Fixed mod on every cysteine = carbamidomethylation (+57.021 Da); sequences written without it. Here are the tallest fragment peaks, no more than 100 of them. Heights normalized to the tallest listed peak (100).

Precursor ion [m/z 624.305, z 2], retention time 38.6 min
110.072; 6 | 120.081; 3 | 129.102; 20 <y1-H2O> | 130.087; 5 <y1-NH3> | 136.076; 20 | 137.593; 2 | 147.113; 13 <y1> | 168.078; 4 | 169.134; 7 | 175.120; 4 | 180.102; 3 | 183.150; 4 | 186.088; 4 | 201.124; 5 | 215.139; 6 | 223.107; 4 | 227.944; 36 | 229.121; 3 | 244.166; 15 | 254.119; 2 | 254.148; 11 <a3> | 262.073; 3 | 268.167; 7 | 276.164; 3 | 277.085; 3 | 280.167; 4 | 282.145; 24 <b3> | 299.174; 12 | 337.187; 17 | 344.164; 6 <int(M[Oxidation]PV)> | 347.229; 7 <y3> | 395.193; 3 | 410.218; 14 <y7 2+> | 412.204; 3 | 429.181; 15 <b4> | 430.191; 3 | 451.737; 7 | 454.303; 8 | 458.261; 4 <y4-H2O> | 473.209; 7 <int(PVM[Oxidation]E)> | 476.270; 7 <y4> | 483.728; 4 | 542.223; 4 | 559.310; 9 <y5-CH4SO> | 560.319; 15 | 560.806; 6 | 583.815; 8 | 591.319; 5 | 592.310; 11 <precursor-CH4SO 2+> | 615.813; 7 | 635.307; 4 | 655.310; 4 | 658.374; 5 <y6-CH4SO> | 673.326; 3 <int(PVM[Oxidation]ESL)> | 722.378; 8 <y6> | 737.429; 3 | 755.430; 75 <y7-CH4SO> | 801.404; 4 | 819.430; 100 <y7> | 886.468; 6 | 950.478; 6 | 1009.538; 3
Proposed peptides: {"[Gln->pyro-Glu]-QGLM[Oxidation]PVM[Oxidation]ESLK": "99%"}
Molecular formula: C53H90N12O18S2 | Monoisotopic mass: 1246.5937 Da | Share of listed intensity explained: 55% | Bond coverage: 6 of 10 | From protein: Apolipoprotein A-I (Apoa1, G5BQH5) | Residues: 237-247 | Protein's organism: Heterocephalus glaber | Observed mass: 1246.595 Da | Stretches of unproven order: Q1-L3, V6-M7, S9-L10

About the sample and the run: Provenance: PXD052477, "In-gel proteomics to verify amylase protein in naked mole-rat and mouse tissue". Species listed for the study: Mus musculus and Heterocephalus glaber. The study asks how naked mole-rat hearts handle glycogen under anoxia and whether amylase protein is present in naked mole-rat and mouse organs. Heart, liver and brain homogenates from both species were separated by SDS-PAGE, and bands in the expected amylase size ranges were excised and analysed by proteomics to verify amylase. Sample conditions: extract: in-gel tryptic digest. Protease used: trypsin. Fragment spectra were generated by HCD and measured on Orbitrap Exploris 480.